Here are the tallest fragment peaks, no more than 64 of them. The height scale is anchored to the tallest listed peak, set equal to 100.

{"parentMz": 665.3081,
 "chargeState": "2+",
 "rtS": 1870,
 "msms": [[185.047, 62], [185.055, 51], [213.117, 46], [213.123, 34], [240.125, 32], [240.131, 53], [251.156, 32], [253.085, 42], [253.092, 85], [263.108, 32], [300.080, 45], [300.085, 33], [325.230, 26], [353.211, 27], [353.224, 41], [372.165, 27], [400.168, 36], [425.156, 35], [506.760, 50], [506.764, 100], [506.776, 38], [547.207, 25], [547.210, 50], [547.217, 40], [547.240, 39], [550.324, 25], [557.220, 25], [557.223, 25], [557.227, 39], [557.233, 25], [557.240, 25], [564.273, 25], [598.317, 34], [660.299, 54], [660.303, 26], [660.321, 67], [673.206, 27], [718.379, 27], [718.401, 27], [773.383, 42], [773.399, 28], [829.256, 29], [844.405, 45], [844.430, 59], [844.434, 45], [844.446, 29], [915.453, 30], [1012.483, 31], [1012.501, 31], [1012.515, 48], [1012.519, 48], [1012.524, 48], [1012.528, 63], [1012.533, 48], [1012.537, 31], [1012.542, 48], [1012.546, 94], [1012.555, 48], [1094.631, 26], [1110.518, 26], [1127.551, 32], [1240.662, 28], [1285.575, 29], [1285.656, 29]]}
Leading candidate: DSDPAAIIHDFE
Chance of being right: 0.99
Also possible: nothing close
Formula: C58H84N14O22 | Precursor mass error: +9.9 ppm | Intensity explained: 19% | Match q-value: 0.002 | Source protein: Integral membrane protein 2A (ITM2A, O43736) | Protein positions: 135-146 | Species: Homo sapiens | Neutral mass: 1328.602 Da
Marked peaks: y4 at 547.217, y5 at 660.299, y6 at 773.383, y7 at 844.430, y8 at 915.453, y9 at 1012.515, y9 2+ at 506.760, y10 at 1127.551, y10 2+ at 564.273, b6 at 557.220, b2-H2O at 185.055, b3-H2O at 300.085

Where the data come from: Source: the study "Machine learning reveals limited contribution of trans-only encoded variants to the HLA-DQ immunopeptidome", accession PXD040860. Derived from Homo sapiens. Sample conditions: run type: fraction series; strain: IHW09023; material: HLA-homozygous B lymphoblastoid cells; medium: RPMI with 15% fetal bovine serum and sodium pyruvate; extract: HLA-DQ-bound peptides (SPVL3 antibody affinity eluate); fraction: RP-HPLC fraction 23. No digest: the peptides were measured without adding a protease. Spectra from TripleTOF 5600.